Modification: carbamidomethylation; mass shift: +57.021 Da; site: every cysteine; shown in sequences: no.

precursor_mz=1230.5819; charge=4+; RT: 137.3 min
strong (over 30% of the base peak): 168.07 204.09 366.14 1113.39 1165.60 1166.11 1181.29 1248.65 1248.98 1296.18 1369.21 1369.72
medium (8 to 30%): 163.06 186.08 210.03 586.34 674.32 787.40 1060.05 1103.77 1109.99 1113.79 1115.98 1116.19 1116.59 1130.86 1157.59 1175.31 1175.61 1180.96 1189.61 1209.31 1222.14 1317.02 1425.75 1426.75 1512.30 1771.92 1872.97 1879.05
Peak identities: none
Rank 1: unidentified
Measured neutral mass: 4918.298 Da

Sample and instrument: Sample from Homo sapiens. Experimental condition: strain: Huh7.5; material: hepatoma cells; treatment: transfected with eYFP-ATZ; extract: GFP-Trap pull-down of eYFP-ATZ. The sample was digested using trypsin. Fragmentation was carried out by HCD.